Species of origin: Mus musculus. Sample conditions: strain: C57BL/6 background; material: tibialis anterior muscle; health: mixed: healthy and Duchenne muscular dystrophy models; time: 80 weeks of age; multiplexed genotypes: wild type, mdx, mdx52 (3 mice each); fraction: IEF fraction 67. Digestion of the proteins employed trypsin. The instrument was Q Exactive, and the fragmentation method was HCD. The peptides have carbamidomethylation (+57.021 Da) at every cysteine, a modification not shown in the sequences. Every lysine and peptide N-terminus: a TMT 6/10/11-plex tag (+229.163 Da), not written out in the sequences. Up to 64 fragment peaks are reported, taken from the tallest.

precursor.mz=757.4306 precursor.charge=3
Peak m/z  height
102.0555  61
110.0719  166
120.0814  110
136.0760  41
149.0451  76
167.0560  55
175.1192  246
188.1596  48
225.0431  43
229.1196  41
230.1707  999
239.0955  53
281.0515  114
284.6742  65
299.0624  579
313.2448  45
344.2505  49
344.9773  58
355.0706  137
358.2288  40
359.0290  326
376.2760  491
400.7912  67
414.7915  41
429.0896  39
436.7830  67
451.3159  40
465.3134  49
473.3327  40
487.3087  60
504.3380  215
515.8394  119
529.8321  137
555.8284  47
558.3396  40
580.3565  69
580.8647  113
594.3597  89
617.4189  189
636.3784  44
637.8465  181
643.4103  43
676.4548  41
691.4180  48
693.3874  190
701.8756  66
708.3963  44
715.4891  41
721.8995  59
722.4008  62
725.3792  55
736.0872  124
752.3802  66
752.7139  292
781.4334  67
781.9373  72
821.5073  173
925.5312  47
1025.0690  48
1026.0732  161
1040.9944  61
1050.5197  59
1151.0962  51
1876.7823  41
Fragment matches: 376.2760 y_1; 504.3380 y_2; 617.4189 y_3; 821.5073 y_5; 358.2288 b_1; 715.4891 b_2; 414.7915 b_3 2+; 465.3134 b_4 2+; 529.8321 b_5 2+; 594.3597 b_6 2+; 725.3792 b_8 2+; 487.3087 y_2-NH3; 102.0555 E immonium; 120.0814 F immonium; 230.1707 tag ion
Interpretation: QKITEEM[Oxidation]DGFLQK
Assignment confidence: 99%
Formula: C92[13C]12H171N20[15N]3O30S
Monoisotopic mass: 2269.2597 Da
Precursor mass error: +4.5 ppm
Explained intensity: 37%
Cleavages seen: 10 of 12
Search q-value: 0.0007
Organism: Mus musculus
Observed mass: 2269.270 Da
Order not fixed by the main ion series: M7-D8, G9-F10